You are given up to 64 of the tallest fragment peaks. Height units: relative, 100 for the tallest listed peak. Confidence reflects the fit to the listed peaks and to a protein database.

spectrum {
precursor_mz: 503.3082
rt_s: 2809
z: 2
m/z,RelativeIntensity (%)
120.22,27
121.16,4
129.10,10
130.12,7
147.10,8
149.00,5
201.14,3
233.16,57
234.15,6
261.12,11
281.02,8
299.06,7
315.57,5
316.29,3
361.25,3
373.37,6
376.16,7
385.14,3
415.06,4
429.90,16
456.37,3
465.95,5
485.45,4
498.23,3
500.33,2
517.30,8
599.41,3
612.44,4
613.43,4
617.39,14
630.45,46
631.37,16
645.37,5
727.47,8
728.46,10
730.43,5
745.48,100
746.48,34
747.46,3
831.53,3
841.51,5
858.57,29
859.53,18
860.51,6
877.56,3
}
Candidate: FLDIRLTK, probability 0.99
Mods: none
Molecular formula: C47H80N12O12
Calculated mass: 1004.6019 Da
Protein: CTP synthase 1 (CTPS1, P17812)
Order not fixed by the main ion series: L6-T7
Fragment annotation:
147.10 → y1
361.25 → y3
517.30 → y4
630.45 → y5
745.48 → y6
373.37 → y6++
858.57 → y7
429.90 → y7++
261.12 → b2
376.16 → b3
645.37 → b5
859.53 → b7
129.10 → y1-H2O
500.33 → y4-NH3
612.44 → y5-H2O
727.47 → y6-H2O
728.46 → y6-NH3
233.16 → a2
617.39 → a5
730.43 → a6
831.53 → a7
631.37 → y5 13C
746.48 → y6 13C
860.51 → b7 13C

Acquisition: The sample is from Homo sapiens. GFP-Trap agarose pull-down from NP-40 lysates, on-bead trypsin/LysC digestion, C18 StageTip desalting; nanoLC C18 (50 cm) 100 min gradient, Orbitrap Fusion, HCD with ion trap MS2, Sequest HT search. Sample details: strain: HEK293T; material: cells; extract: GFP-Trap immunoprecipitate, on-bead tryptic digest. Peptides were generated by digestion with trypsin. Instrument used: Orbitrap Fusion. Fragmentation used: HCD. MS2 resolution: low (0.5 m/z tolerance).